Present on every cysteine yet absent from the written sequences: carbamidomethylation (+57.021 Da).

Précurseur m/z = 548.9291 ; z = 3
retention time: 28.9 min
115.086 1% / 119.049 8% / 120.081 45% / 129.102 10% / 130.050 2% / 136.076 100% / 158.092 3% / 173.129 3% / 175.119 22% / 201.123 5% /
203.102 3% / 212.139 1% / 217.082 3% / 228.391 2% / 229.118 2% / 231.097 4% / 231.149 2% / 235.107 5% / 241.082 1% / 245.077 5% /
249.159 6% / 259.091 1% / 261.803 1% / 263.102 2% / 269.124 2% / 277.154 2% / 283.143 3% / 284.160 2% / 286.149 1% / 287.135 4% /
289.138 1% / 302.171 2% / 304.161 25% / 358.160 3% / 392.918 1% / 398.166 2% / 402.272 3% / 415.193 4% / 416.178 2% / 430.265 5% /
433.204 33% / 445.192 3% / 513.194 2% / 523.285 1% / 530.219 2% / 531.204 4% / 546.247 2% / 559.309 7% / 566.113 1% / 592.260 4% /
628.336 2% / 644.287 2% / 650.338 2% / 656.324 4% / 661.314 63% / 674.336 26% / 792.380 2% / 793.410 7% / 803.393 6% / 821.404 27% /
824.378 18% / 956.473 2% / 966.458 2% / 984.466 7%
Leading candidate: KTSLEDFYLDEER [confident, 99%]
Mods: none
Chemical formula: C72H109N17O27
Matched intensity: 90%
Bonds covered: 8 of 12
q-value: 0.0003
Order not shown by the fragments: K1-L4, L9-D10
Identified fragments:
- 120.08: immonium F
- 136.08: immonium Y
- 158.09: y1-NH3
- 173.13: SL-CO internal
- 175.12: y1
- 201.12: SL internal
- 212.14: b2-H2O
- 217.08: ED-CO internal
- 229.12: LD internal
- 231.10: EE-CO internal
- 235.11: DF-CO internal
- 241.08: EE-H2O internal
- 245.08: ED internal
- 249.16: YL-CO internal
- 259.09: EE internal
- 263.10: DF internal
- 277.15: YL internal
- 284.16: TSL-H2O internal
- 286.15: y2-H2O
- 287.14: y2-NH3
- 302.17: TSL internal
- 304.16: y2
- 358.16: LED internal
- 402.27: a4
- 415.19: y3-H2O
- 416.18: y3-NH3
- 430.27: b4
- 433.20: y3
- 445.19: SLED internal
- 530.22: y4-H2O
- 531.20: y4-NH3
- 559.31: b5
- 644.29: y5-NH3
- 656.32: b6-H2O
- 661.31: y5
- 674.34: b6
- 793.41: a7
- 803.39: b7-H2O
- 821.40: b7
- 824.38: y6
- 956.47: a8
- 966.46: b8-H2O
- 984.47: b8

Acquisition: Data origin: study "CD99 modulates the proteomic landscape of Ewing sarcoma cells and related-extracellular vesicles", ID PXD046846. The biological material was derived from Homo sapiens. Sample conditions: strain: TC-71; material: extracellular vesicles from cell culture medium; health: Ewing sarcoma; medium: IMDM with 10% vesicle-depleted fetal bovine serum; time: 24 h conditioning; extract: RIPA lysate, tryptic digest. Proteolytic enzyme: trypsin. Measured on Q Exactive.